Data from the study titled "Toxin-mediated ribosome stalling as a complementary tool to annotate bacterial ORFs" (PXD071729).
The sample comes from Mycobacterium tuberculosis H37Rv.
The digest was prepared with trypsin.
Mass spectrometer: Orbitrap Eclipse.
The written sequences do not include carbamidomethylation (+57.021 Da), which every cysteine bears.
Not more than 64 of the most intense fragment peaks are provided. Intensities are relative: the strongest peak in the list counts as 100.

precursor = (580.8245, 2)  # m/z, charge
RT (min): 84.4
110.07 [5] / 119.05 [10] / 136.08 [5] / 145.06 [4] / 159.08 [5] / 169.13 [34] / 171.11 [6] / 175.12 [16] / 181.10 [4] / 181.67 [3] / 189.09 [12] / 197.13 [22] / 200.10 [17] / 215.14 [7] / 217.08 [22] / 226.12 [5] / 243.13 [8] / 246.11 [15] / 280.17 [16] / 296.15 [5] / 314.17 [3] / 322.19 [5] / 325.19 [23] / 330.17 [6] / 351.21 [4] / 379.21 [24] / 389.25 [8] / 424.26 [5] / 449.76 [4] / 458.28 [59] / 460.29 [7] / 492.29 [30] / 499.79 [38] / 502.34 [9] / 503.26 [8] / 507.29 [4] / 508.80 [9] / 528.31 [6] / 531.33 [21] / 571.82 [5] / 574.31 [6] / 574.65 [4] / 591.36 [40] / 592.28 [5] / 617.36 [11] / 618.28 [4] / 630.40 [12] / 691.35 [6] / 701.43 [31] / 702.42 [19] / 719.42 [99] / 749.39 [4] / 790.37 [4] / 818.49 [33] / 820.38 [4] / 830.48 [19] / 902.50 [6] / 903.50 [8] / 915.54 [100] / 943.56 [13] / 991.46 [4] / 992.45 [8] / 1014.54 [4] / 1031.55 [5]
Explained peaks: 175.12: y1 +R, 322.19: y2 +F, 379.21: y3 +G, 492.29: y4 +L, 591.36: y5 +V, 719.42: y6 +Q, 818.49: y7 +V, 915.54: y8 +P, 458.28: y8(2+), 508.80: y9(2+) +T, 145.06: b2 +SG, 246.11: b3 +T, 449.76: y8-17(2+), 499.79: y9-18(2+), 528.31: y10-18(2+), 571.82: p-18(2+), 159.08: GT internal, 169.13: PV-28 internal, 171.11: LG internal, 197.13: PV internal, 325.19: PVQ internal, 424.26: PVQV internal
Peptide matches:
- SGTPVQVLGFR 0.99
Mods: none | Mass error: -0.4 ppm | Explained intensity: 61% | Bond coverage: 9 of 10 | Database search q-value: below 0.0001 | Taxon: Mycobacterium tuberculosis | Observed mass: 1159.634 Da
Probable second peptide in the scan: QLTEHVQGDIDLITR [z=3] - 389.25: y3, 502.34: y4, 617.36: y5, 902.50: y8